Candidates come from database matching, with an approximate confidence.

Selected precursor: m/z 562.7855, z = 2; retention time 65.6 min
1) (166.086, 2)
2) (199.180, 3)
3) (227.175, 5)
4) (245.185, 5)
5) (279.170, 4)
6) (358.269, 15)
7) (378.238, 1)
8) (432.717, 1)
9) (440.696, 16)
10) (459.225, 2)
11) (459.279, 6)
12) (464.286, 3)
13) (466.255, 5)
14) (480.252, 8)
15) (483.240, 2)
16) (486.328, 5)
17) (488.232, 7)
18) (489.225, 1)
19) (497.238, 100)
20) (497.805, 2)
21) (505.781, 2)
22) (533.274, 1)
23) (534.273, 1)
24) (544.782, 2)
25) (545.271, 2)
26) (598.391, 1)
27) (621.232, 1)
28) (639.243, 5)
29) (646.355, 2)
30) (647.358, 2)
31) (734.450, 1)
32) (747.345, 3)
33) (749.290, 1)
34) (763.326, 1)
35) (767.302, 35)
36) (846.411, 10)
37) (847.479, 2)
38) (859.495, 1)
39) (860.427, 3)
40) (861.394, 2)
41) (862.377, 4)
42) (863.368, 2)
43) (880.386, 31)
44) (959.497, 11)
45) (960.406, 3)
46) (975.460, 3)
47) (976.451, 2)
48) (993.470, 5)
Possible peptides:
1) EYM(+15.99)QAQLLL [99%]
Chemical formula: C50H81N11O16S
Share of listed intensity explained: 36%
Bond coverage: 4 of 8
Taxon: Homo sapiens
Peak identities:
b6: 767.302
b7: 880.386
y3: 358.269
y4: 486.328
b5: 639.243
b8: 993.470
y2: 245.185
y2-H2O: 227.175
b7-H2O: 862.377
b8-H2O: 975.460
b8-NH3: 976.451
b6-H2O: 749.290
b5-H2O: 621.232
Likely interfering peptide: FYHEAVVLF (2+), giving y1 166.086, y2 279.170, y3 378.238, b6 747.345, b7 846.411, b8 959.497

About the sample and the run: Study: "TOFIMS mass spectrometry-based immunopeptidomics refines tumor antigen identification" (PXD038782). The analysed material came from Homo sapiens. Sample conditions: extract: HLA ligand immunoaffinity purification; method: Orbitrap Fusion Lumos DDA. Was there a digestion step? No, the peptides were measured without protease treatment. Fragmentation used: CID.